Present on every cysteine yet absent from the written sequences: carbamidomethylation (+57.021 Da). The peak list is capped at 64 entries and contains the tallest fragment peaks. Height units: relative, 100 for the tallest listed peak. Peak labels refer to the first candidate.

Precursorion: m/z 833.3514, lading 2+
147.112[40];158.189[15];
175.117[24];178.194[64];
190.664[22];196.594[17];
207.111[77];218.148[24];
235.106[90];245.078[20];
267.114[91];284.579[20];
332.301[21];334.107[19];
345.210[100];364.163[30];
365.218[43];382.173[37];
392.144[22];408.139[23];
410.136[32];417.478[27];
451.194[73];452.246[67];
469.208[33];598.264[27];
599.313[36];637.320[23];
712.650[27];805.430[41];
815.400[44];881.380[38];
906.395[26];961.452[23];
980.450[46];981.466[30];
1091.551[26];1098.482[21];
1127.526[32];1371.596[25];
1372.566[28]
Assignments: 147.112 -> y1 | 267.114 -> a2 | 345.210 -> y3 | 392.144 -> internal DEF | 408.139 -> internal YDE | 410.136 -> b3 | 637.320 -> y5 | 881.380 -> y7 | 980.450 -> y8 | 1127.526 -> y9 | 1371.596 -> y11
Proposed sequence: MYDEFVEDYEPTK - very strong
PTMs: none
Formula: C75H104N14O27S
Theoretical neutral mass: 1664.6916 Da
Precursor mass error: -2.0 ppm
Measured neutral mass: 1664.688 Da
Order not fixed by the main ion series: M1-Y2, E7-D8, Y9-E10, P11-T12

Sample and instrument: Source species: Homo sapiens. Recorded for this sample: material: retinal pigment epithelium, organelle-enriched fraction; clinical group: no AMD (Minnesota Grading System stage 1). The peptides result from digestion with trypsin. For these measurements the instrument was Orbitrap Fusion Lumos.